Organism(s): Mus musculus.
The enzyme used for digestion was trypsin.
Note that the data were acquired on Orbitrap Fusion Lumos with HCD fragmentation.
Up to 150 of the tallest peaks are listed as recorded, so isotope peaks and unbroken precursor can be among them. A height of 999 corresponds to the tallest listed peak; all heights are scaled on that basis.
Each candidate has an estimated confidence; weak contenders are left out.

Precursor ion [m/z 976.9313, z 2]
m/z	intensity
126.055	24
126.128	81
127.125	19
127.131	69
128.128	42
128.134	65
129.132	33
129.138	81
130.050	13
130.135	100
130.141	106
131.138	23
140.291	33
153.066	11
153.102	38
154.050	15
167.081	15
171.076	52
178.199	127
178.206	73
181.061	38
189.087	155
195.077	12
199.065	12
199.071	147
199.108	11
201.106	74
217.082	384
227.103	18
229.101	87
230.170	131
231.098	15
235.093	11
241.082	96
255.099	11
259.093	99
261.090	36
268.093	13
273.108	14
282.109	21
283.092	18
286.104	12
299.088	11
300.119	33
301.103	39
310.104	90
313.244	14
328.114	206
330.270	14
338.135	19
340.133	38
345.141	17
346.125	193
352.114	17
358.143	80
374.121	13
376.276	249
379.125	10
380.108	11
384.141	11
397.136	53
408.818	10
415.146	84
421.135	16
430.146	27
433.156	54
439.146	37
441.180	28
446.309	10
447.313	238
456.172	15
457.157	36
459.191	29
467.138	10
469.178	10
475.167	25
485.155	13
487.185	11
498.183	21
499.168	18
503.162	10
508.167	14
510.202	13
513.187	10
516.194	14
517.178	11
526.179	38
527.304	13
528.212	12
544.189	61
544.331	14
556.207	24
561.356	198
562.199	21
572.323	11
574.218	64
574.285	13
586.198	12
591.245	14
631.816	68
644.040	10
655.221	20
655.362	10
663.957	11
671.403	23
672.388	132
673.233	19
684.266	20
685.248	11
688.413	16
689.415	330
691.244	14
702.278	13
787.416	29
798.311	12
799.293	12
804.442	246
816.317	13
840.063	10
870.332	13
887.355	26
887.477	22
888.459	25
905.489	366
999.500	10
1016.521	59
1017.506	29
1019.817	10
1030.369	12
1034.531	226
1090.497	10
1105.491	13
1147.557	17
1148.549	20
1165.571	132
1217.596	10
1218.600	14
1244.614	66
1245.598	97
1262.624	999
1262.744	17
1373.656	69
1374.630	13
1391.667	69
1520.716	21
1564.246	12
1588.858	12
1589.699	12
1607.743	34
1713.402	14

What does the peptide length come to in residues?
Residue count: 15.

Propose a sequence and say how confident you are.
SEESEEPMETDQNAK[+229.1629] - high

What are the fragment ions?
376.276 is y(1); 447.313 is y(2); 561.356 is y(3); 689.415 is y(4); 804.442 is y(5); 905.489 is y(6); 1034.531 is y(7); 1165.571 is y(8); 1262.624 is y(9); 631.816 is y(9)++; 1391.667 is y(10); 1520.716 is y(11); 1607.743 is y(12); 217.082 is b(2); 346.125 is b(3); 433.156 is b(4); 562.199 is b(5); 691.244 is b(6); 544.331 is y(3)-NH3; 671.403 is y(4)-H2O; 672.388 is y(4)-NH3; 787.416 is y(5)-NH3; 887.477 is y(6)-H2O; 888.459 is y(6)-NH3; 1016.521 is y(7)-H2O; 1017.506 is y(7)-NH3; 1147.557 is y(8)-H2O; 1148.549 is y(8)-NH3; 574.285 is y(8)-H2O++; 1244.614 is y(9)-H2O; 1245.598 is y(9)-NH3; 1373.656 is y(10)-H2O; 1374.630 is y(10)-NH3; 199.071 is b(2)-H2O; 328.114 is b(3)-H2O; 415.146 is b(4)-H2O; 544.189 is b(5)-H2O; 673.233 is b(6)-H2O; 1030.369 is b(9)-H2O; 189.087 is a(2); 199.108 is internal EP-CO; 201.106 is internal PM-CO; 227.103 is internal EP; 229.101 is internal PM; 231.098 is internal ET; 241.082 is internal EE-H2O; 259.093 is internal EE; 261.090 is internal ME; 340.133 is internal EPM-H2O; 345.141 is internal TDQ; 358.143 is internal EPM; 459.191 is internal PMET; 475.167 is internal EESE; 487.185 is internal EEPM; 574.218 is internal PMETD; 702.278 is internal PMETDQ; 230.170 is cleaved tag; 126.128 is tag reporter; 127.125 is tag reporter; 127.131 is tag reporter; 128.128 is tag reporter; 128.134 is tag reporter; 129.132 is tag reporter; 129.138 is tag reporter; 130.135 is tag reporter; 130.141 is tag reporter; 131.138 is tag reporter

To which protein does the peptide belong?
Heat shock 70 kDa protein 4 (Hspa4, Q61316), residues 503 to 517.

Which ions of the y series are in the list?
y1, y2, y3, y4, y5, y6, y7, y8, y9, y10, y11 and y12.